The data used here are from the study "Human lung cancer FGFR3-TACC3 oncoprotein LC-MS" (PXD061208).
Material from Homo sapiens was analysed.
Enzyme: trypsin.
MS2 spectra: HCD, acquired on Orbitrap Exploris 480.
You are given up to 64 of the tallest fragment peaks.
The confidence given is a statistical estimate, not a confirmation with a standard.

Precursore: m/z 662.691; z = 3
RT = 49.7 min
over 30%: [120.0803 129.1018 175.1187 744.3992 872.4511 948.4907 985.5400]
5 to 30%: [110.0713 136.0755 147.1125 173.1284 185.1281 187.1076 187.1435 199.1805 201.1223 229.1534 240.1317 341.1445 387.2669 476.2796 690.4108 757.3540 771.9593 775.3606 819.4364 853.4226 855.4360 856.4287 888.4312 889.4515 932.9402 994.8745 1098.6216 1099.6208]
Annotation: 120.08 is imm. F; 872.45 is y7; 985.54 is y8; 744.40 is y6; 175.12 is y1; 341.14 is int(PEN); 173.13 is a2; 201.12 is b2; 1099.62 is y9 isotope; 757.35 is b7-H2O; 855.44 is y7-NH3; 1098.62 is y9; 387.27 is y3; 775.36 is b7; 888.43 is b8
Assignment: LSFSPENILIQNQDIVR
Certainty: very high, 99%
PTMs: none
Calculated monoisotopic mass: 1985.0582 Da
Matched intensity: 58%
Backbone bonds with an ion: 8 of 16
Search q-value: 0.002
Neutral mass: 1985.051 Da